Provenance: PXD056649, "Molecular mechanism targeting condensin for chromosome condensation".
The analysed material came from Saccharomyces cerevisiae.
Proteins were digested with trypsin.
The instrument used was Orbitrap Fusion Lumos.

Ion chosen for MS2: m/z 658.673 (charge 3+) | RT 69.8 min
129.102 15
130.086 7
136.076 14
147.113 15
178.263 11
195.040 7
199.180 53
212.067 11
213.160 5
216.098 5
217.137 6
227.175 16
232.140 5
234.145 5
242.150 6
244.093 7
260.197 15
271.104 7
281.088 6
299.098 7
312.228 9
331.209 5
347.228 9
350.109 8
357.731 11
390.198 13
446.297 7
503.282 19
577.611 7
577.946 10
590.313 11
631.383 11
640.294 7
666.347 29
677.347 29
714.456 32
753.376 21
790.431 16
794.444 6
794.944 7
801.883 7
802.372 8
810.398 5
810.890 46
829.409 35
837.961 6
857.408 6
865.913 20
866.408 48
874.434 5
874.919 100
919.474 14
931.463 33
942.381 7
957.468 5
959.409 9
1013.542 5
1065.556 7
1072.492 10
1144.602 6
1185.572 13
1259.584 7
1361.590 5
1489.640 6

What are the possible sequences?
1. LLQNSERDVELSSNELK 90%

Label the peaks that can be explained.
{"y1-H2O": 129.102, "y1-NH3": 130.086, "y1": 147.113, "a2": 199.180, "b2": 227.175, "y2": 260.197, "y4": 503.282, "y5": 590.313, "y6": 677.347, "y13(2+)": 753.376, "y7": 790.431, "y14-NH3(2+)": 801.883, "y14(2+)": 810.398, "y15-NH3(2+)": 865.913, "y15(2+)": 874.434, "y8": 919.474}